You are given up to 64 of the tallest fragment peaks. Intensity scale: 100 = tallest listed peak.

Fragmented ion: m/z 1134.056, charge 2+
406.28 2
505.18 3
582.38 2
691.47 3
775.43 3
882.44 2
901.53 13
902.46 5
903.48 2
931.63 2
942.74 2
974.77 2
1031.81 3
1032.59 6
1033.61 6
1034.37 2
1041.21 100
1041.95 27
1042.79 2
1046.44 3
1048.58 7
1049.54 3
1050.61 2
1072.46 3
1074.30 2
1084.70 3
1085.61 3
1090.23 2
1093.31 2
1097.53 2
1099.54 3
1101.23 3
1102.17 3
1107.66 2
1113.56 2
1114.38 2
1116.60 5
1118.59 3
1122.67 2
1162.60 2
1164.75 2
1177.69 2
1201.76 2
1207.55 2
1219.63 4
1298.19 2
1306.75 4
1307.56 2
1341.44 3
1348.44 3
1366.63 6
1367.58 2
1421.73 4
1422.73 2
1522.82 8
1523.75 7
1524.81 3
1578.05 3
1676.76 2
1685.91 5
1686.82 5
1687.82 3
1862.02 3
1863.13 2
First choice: VSPGQLYTDEEFPLWVAMGK
Assignment confidence: 0.99
Mods: none | Elemental formula: C105H155N23O31S | Calculated monoisotopic mass: 2266.0980 Da | Intensity explained: 61% | Bonds covered: 11 of 19
Interpreted peaks: y4 (406.28) | y6 (691.47) | y8 (901.53) | y9 (1048.58) | y10 (1177.69) | y11 (1306.75) | y12 (1421.73) | y13 (1522.82) | y14 (1685.91) | y18^2 (1041.21) | y19^2 (1084.70) | b6 (582.38) | b11 (1219.63) | b12 (1366.63) | b16 (1862.02) | b10-H2O (1072.46) | y8 iso1 (902.46) | y9 iso1 (1049.54) | y11 iso1 (1307.56) | b12 iso1 (1367.58) | y12 iso1 (1422.73) | y13 iso1 (1523.75) | y14 iso1 (1686.82) | b16 iso1 (1863.13)

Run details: Species of origin: Magallana gigas. Conditions of this sample: material: gill mitochondria; extract: phosphoprotein-enriched mitochondrial proteins. Digestion enzyme: trypsin. MS2 resolution: low (0.5 m/z tolerance).